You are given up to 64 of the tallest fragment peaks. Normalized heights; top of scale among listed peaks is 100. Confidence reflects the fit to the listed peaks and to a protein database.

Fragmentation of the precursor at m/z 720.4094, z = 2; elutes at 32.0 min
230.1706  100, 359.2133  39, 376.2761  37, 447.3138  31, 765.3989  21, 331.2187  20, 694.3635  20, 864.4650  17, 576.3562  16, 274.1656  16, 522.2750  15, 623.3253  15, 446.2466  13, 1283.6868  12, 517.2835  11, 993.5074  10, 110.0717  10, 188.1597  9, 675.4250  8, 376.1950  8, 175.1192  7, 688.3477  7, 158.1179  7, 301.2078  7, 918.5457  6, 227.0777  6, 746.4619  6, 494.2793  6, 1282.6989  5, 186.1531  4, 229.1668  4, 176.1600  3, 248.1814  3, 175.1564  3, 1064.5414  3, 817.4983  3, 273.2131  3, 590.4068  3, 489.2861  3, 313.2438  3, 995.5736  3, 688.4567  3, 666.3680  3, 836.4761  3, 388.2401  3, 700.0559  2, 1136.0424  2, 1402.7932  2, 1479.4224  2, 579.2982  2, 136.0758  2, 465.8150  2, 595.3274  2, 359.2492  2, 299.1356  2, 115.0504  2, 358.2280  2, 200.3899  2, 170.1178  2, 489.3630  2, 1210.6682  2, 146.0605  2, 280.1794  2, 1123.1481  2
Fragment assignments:
ion	m/z
y1 +K(tmt)	376.2761
y2 +A	447.3138
y3 +E	576.3562
y4 +V	675.4250
y5 +A	746.4619
y6 +A	817.4983
y7 +T	918.5457
b1 +(tmt)-E	359.2133
b2 +Y	522.2750
b3 +T	623.3253
b4 +A	694.3635
b5 +A	765.3989
b6 +V	864.4650
b7 +E	993.5074
b8 +A	1064.5414
y1-NH3	359.2492
a1	331.2187
a2	494.2793
a3	595.3274
a4	666.3680
a6	836.4761
Y immonium	136.0758
tag ion	230.1706
Rank 1: (tmt)-EYTAAVEAK(tmt) (prob. 0.99)
Modified residues: a TMT 6/10/11-plex tag on the N-terminus and a TMT 6/10/11-plex tag on K9 | Mass error: -2.1 ppm | Matched intensity: 67%

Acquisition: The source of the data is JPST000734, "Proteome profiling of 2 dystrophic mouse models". organism=Mus musculus. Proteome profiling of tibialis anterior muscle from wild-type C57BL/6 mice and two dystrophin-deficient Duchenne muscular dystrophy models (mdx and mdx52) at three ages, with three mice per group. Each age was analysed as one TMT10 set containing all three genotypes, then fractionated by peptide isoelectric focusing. Experimental condition: strain: C57BL/6 background; material: tibialis anterior muscle; health: mixed: healthy and Duchenne muscular dystrophy models; time: 16 weeks of age; multiplexed genotypes: wild type, mdx, mdx52 (3 mice each); fraction: IEF fraction 70. The proteins underwent trypsin digestion. The fragmentation method was HCD, and the measurements were made on Q Exactive.